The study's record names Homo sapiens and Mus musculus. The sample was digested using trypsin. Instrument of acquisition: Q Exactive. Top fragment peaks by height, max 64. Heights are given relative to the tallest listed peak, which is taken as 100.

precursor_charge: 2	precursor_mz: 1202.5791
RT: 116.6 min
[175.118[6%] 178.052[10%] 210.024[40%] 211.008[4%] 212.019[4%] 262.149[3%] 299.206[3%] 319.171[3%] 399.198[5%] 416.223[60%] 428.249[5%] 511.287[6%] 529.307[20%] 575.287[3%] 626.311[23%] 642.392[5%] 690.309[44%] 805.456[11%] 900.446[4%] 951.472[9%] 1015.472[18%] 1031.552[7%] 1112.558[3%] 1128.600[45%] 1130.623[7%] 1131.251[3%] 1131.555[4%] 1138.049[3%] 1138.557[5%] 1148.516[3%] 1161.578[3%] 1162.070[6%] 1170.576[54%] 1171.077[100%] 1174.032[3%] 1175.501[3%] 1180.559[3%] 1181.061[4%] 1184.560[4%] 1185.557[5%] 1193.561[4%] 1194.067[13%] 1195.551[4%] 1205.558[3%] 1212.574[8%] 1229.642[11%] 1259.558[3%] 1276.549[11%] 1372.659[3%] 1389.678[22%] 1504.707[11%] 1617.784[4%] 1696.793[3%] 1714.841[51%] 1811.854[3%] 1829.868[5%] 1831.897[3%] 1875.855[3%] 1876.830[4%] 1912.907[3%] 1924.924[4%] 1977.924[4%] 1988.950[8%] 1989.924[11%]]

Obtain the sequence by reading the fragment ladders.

In neutral form, the 2+ precursor at m/z 1202.5791 has a mass of 2403.144 Da.

With water plus a proton (19.018) as the starting point, the y ladder from the C-terminus reads:
y1 175.118: +156.100 = R
y2 262.149: +87.031 = S
y3 319.171: +57.022 = G
y4 416.223: +97.052 = P
y5 529.307: +113.084 = L/I
y6 642.392: +113.085 = L/I
y7 805.456: +163.064 = Y
y9 1031.552: +226.096 = a mass that would fit E + P
y10 1128.600: +97.048 = P
y11 1229.642: +101.042 = T
y12 1389.678: +160.036 = C(+57.02)
y13 1504.707: +115.029 = D
y14 1617.784: +113.077 = L/I
y15 1714.841: +97.057 = P
y16 1829.868: +115.027 = D
Subtract the last y ion from the whole peptide (MH+): 574.28 = an unread stretch

The b series is read from the N-terminus and starts from a proton (1.007):
b ion 299.206: +298.199 = an unread stretch
b ion 428.249: +129.043 = E
b ion 575.287: +147.038 = M(+15.99)
b ion 690.309: +115.022 = D
b ion 900.446: +210.137 = a mass that would fit L/I + P
b ion 1015.472: +115.026 = D
b ion 1175.501: +160.029 = C(+57.02)
b ion 1276.549: +101.048 = T
b ion 1875.855: +599.306 = an unread stretch

What the steps support is <gap 298.199>EM(ox)DPLDC(cam)TP<gap 226.096>YLLPGSR; they leave the rest open. I and L are not distinguished.

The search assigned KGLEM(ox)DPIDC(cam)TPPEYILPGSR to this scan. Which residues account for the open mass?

KGL weighs 298.200, for the gap of 298.199.
PE weighs 226.095, for the gap of 226.096.
Whole peptide: calculated 2403.145 Da, measured 2403.144.

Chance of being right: 0.99
Peak identities:
y1	175.118
y2	262.149
y3	319.171
y4	416.223
y5	529.307
y6	642.392
y7	805.456
y9	1031.552
y10	1128.600
y11	1229.642
y12	1389.678
y13	1504.707
y14	1617.784
y15	1714.841
y16	1829.868
b3	299.206
b4	428.249
b5	575.287
b6	690.309
b8	900.446
b9	1015.472
b10	1175.501
b11	1276.549
b16	1875.855
y4-NH3	399.198
y12-NH3	1372.659
y16-H2O	1811.854
y17-CH4SO	1912.907
b5-CH4SO	511.287
b6-CH4SO	626.311
b9-CH4SO	951.472
b17-CH4SO	1924.924
p-CH4SO²⁺	1170.576
p-H2O²⁺	1193.561
p-NH3²⁺	1194.067
p-CH4SO²⁺ M+1	1171.077